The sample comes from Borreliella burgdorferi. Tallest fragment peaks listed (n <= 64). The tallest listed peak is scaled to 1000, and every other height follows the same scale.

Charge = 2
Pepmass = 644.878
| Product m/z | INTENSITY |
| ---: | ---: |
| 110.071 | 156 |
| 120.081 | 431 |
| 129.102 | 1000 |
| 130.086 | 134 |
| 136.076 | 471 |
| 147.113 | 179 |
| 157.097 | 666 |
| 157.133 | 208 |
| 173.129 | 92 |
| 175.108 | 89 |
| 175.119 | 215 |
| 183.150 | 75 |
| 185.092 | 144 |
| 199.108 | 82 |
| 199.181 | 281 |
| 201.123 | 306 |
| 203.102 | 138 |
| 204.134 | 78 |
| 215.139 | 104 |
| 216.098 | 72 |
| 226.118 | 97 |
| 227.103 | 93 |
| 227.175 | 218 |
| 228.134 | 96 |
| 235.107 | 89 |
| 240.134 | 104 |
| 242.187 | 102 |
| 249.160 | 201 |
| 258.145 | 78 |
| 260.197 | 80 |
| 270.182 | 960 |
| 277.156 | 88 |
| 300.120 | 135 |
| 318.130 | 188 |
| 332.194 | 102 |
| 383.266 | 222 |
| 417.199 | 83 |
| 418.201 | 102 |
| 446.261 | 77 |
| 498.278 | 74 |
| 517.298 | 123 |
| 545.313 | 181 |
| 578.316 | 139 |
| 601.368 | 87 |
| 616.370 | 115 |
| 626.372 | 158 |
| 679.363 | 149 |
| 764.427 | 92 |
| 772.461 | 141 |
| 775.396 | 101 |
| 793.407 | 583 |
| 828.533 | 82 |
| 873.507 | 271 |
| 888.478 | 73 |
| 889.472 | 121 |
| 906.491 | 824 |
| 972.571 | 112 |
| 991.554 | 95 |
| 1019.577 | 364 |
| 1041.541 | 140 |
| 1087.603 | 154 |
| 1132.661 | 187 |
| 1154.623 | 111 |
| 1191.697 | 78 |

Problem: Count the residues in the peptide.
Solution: The peptide has 11 residues.

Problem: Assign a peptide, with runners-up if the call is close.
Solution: RIILYIASN[+0.9840]PK, high, 90%

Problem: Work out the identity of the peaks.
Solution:
147.113: y1
793.407: y7
906.491: y8
1019.577: y9
1132.661: y10
129.102: y1-H2O
130.086: y1-NH3
775.396: y7-H2O
888.478: y8-H2O
889.472: y8-NH3
300.120: SN[+0.9840]P internal
136.076: immonium Y

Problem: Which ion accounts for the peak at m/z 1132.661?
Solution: The m/z 1132.661 peak is y10, meaning the last 10 residues (IILYIASNPK), charge 1+.

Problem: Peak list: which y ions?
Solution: y1, y7, y8, y9 and y10.